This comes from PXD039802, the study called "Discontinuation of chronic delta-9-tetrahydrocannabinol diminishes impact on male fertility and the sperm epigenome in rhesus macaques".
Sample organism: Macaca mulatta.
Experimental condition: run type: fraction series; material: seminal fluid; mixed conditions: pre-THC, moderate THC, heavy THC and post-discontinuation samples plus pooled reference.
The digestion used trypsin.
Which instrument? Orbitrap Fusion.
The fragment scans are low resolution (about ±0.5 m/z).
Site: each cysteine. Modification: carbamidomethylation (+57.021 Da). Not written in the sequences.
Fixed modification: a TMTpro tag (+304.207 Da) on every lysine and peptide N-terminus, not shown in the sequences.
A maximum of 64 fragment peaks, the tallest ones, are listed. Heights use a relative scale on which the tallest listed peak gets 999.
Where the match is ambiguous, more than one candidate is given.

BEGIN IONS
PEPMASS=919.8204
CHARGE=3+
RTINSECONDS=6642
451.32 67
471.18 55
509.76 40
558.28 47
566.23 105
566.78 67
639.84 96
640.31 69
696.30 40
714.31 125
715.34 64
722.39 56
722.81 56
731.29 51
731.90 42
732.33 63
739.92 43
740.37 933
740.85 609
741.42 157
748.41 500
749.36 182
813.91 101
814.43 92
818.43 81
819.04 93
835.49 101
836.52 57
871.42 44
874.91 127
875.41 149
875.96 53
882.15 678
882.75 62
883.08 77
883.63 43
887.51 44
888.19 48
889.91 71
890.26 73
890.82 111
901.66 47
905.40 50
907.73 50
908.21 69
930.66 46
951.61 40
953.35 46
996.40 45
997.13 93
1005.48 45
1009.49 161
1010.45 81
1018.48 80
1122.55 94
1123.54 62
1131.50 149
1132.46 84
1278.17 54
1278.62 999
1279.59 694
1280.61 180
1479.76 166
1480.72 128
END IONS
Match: QMSYGFLFPPYLSSSPEAK
Posterior probability: 99%
Modified residues: only the fixed ones; Elemental formula: C117[13C]14H195N23[15N]4O35S; Calculated monoisotopic mass: 2756.4381 Da; Precursor error: +0.5 ppm; Intensity explained: 57%; Bond coverage: 9 of 18; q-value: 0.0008; Precursor neutral mass: 2756.439 Da; Order not shown by the fragments: Q1-G5, P9-Y11, P16-A18
Explained peaks:
1278.62	b8
740.37	y11²⁺
1279.59	b8 isotope
748.41	y4
749.36	y4 isotope
1479.76	y11
1009.49	y7
875.41	b12²⁺
1131.50	b7
1480.72	y11 isotope
566.23	b7²⁺
835.49	y5
813.91	y12²⁺
639.84	b8²⁺
1122.55	y8
1132.46	b7 isotope
818.43	b11²⁺ or y5-NH3
1010.45	y7 isotope
1018.48	b6
451.32	y1
1123.54	y8 isotope
836.52	y5 isotope
1005.48	b15²⁺
871.42	b5